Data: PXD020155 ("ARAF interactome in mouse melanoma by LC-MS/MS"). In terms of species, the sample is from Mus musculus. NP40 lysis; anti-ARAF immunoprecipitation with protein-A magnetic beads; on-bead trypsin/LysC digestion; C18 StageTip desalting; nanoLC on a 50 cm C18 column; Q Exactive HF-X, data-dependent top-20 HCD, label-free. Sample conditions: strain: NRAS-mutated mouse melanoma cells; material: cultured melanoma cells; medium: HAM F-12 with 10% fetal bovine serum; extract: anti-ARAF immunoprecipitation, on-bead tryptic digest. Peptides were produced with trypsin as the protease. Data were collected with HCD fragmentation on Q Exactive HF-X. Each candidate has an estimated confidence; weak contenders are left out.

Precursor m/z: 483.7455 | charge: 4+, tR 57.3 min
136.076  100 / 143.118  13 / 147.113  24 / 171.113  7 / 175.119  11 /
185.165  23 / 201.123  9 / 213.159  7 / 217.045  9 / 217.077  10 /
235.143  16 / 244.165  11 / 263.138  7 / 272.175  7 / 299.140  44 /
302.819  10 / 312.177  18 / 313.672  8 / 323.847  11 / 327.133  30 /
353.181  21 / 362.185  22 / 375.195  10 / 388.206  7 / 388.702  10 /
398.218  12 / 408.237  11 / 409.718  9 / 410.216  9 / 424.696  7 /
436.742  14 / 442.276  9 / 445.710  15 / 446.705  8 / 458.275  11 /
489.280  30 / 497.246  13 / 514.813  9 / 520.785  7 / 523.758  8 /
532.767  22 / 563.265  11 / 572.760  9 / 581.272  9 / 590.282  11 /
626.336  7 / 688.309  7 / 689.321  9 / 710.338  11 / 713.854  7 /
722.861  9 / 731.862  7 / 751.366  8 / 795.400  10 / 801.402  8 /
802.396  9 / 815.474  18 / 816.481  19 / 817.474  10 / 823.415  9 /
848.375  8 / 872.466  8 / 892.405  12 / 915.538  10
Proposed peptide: YYVTIIDAPGHRDFIK, carrying an aluminium ion in place of three protons (+23.958 Da) at an undetermined site (low, 40%)
Observed mass: 1930.953 Da
Fragment assignments: 136.076 = immonium Y | 147.113 = y1 | 299.140 = a2 | 323.847 = y8+++ | 327.133 = b2 | 408.237 = y6++ | 436.742 = y7++ | 520.785 = y9++ | 563.265 = internal-PGHRD | 581.272 = y10-H2O++ | 590.282 = y10++ | 710.338 = internal-PGHRDF | 872.466 = y7 | 892.405 = b7